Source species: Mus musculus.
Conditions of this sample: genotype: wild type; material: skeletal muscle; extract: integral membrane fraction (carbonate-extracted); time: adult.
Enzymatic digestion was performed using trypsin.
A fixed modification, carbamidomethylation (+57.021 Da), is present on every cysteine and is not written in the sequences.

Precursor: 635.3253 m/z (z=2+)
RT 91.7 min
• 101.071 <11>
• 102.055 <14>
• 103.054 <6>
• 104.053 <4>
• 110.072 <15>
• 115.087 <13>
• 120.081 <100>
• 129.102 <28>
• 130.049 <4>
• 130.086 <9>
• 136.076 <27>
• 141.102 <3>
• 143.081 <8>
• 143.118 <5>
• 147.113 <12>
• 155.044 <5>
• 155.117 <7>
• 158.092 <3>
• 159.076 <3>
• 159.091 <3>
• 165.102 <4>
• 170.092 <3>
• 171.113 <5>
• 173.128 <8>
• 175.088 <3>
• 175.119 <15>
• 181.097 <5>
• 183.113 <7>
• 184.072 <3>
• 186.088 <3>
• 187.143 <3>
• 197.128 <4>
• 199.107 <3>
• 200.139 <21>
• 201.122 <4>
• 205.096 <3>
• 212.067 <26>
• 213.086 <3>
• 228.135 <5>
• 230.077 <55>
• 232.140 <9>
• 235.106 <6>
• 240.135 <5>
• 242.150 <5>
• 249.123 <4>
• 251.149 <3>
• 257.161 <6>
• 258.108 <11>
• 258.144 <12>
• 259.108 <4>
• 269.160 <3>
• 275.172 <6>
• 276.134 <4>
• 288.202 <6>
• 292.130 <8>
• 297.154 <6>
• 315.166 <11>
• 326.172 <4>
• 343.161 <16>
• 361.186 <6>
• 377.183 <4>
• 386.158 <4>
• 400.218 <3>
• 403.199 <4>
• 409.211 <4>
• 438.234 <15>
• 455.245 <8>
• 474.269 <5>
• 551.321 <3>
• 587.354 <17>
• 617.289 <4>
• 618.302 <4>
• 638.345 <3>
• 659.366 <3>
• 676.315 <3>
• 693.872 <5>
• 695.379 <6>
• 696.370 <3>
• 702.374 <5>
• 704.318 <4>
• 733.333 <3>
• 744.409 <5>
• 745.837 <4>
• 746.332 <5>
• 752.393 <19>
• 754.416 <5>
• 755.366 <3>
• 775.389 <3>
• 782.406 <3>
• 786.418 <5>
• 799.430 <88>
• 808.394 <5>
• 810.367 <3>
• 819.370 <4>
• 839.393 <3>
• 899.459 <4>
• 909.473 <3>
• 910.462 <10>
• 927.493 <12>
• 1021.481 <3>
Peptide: [Formyl]-GSGLQPDLIEGR 0.85
Chemical formula: C53H88N16O20
Precursor mass error: -0.0 ppm
Explained intensity: 39%
Backbone bonds with an ion: 9 of 11
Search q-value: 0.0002
Species: Mus musculus
Peak identities: 101.071: Imm-Q | 102.055: Imm-E | 155.044: b2-H2O | 158.092: y1-NH3 | 175.119: y1 | 212.067: b3-H2O | 230.077: b3 | 232.140: y2 | 240.135: SGL-H2O internal | 258.144: SGL internal | 315.166: a4 | 326.172: PDL internal | 343.161: b4 | 361.186: y3 | 400.218: y7(2+) | 455.245: y8-H2O(2+) | 474.269: y4 | 587.354: y5 | 702.374: y6 | 782.406: y7-NH3 | 799.430: y7 | 909.473: b9 | 910.462: y8-NH3 | 927.493: y8 | 1021.481: b10-NH3